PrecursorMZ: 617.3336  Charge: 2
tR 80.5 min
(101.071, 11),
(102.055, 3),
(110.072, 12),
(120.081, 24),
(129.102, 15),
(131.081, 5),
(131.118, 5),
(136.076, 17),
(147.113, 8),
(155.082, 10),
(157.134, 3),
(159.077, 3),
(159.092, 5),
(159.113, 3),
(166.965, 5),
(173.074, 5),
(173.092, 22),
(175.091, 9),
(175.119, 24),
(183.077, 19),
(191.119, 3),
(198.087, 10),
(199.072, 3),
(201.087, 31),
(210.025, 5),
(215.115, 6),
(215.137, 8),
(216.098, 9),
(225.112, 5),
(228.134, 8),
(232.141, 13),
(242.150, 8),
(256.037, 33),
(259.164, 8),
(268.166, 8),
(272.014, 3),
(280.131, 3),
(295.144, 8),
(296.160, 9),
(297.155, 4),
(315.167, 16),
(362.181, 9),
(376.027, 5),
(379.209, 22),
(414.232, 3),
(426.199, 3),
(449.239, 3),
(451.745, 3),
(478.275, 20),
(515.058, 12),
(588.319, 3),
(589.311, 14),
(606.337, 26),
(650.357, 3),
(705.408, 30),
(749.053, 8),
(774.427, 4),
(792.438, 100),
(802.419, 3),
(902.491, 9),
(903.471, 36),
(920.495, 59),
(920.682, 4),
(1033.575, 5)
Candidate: EAIQSVQVFGR - 99%
PTMs: none
Chemical formula: C54H88N16O17
Explained intensity: 70%
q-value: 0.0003
Precursor neutral mass: 1232.653 Da
Residues the ladder does not order: E1-A2
Marked peaks:
(101.071, 11) <imm. Q>,
(102.055, 3) <a1>,
(110.072, 12) <unknown>,
(120.081, 24) <imm. F>,
(129.102, 15) <unknown>,
(131.081, 5) <unknown>,
(131.118, 5) <unknown>,
(136.076, 17) <unknown>,
(147.113, 8) <unknown>,
(155.082, 10) <unknown>,
(157.134, 3) <unknown>,
(159.077, 3) <unknown>,
(159.092, 5) <unknown>,
(159.113, 3) <unknown>,
(166.965, 5) <unknown>,
(173.074, 5) <unknown>,
(173.092, 22) <a2>,
(175.091, 9) <unknown>,
(175.119, 24) <y1>,
(183.077, 19) <b2-H2O>,
(191.119, 3) <unknown>,
(198.087, 10) <int QS-H2O>,
(199.072, 3) <unknown>,
(201.087, 31) <b2>,
(210.025, 5) <unknown>,
(215.115, 6) <y2-NH3>,
(215.137, 8) <unknown>,
(216.098, 9) <int QS>,
(225.112, 5) <unknown>,
(228.134, 8) <int VQ>,
(232.141, 13) <y2>,
(242.150, 8) <int IQ>,
(256.037, 33) <unknown>,
(259.164, 8) <unknown>,
(268.166, 8) <unknown>,
(272.014, 3) <unknown>,
(280.131, 3) <unknown>,
(295.144, 8) <unknown>,
(296.160, 9) <b3-H2O>,
(297.155, 4) <int QSV-H2O>,
(315.167, 16) <int QSV>,
(362.181, 9) <y3-NH3>,
(376.027, 5) <unknown>,
(379.209, 22) <y3>,
(414.232, 3) <int SVQV>,
(426.199, 3) <unknown>,
(449.239, 3) <unknown>,
(451.745, 3) <y8-H2O 2+>,
(478.275, 20) <y4>,
(515.058, 12) <unknown>,
(588.319, 3) <unknown>,
(589.311, 14) <y5-NH3>,
(606.337, 26) <y5>,
(650.357, 3) <unknown>,
(705.408, 30) <y6>,
(749.053, 8) <unknown>,
(774.427, 4) <y7-H2O>,
(792.438, 100) <y7>,
(802.419, 3) <unknown>,
(902.491, 9) <y8-H2O>,
(903.471, 36) <y8-NH3>,
(920.495, 59) <y8>,
(920.682, 4) <unknown>,
(1033.575, 5) <y9>

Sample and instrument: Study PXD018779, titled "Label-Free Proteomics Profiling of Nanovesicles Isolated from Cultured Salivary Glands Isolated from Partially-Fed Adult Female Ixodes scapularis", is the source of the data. The sample comes from Ixodes scapularis. Salivary gland culture 24 h in vesicle-free L15C300; vesicles concentrated (300 kDa), sucrose gradient, ultracentrifuged; SDS-PAGE, silver stain, in-gel trypsin/Lys-C digestion, ZipTip; nanoLC C18 180 min gradient, Q Exactive HF DDA. Sample details: material: salivary gland extracellular vesicles; time: partially fed adult female, 24 hours ex vivo culture; medium: L15C300 vesicle-free medium; extract: sucrose gradient vesicle fraction. The protease used was trypsin. The mass spectrometer used for acquisition was Q Exactive HF.